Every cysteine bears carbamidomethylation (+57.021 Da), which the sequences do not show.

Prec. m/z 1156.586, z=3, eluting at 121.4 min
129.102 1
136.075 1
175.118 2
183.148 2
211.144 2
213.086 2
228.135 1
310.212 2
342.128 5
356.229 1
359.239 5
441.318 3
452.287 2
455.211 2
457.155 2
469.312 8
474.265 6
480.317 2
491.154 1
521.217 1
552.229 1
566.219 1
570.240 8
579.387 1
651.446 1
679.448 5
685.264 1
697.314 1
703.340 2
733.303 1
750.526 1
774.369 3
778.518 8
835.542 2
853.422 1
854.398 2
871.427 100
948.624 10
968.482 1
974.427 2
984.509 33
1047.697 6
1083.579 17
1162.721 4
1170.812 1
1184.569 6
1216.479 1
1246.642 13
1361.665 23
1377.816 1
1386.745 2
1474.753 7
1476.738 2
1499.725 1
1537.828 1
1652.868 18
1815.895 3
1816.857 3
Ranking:
#1 KLNIPIVGIVDTNCDPDEIDYVIPANDDAIR	confident
Mods: only the fixed ones | Cleavages seen: 22 of 30 | From protein: Small ribosomal subunit protein uS2 (rpsB, P66543) | Location: 178-208 | Organism: Staphylococcus aureus | Stretches of unproven order: K1-N3, P5-I6, T12-N13, P16-E18, N26-D27, A29-I30
Identified fragments: 136.075 is imm. Y; 175.118 is y1; 183.148 is int. IP-CO; 211.144 is int. IP; 213.086 is int. DP; 228.135 is int. LN; 310.212 is int. PIV; 342.128 is int. PDE; 356.229 is b3; 359.239 is y3; 441.318 is a4; 452.287 is b4-NH3; 455.211 is int. PDEI; 457.155 is int. DPDE; 469.312 is b4; 474.265 is y4; 480.317 is int. PIVGI; 491.154 is int. DTNC; 570.240 is int. PDEID; 579.387 is int. PIVGIV; 679.448 is b6; 703.340 is y6; 733.303 is int. PDEIDY; 750.526 is a7; 774.369 is y7; 778.518 is b7; 835.542 is b8; 853.422 is y8-H2O; 854.398 is y8-NH3; 871.427 is y8; 948.624 is b9; 984.509 is y9; 1047.697 is b10; 1083.579 is y10; 1162.721 is b11; 1184.569 is b21-NH3^2; 1246.642 is y11; 1361.665 is y12; 1377.816 is b13; 1474.753 is y13; 1537.828 is b14; 1652.868 is b15; 1815.895 is y16

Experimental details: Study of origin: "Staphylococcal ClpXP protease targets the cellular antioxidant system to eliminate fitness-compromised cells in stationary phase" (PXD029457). Source species: Staphylococcus aureus. The protease here was trypsin. Acquisition instrument: Orbitrap Fusion Lumos.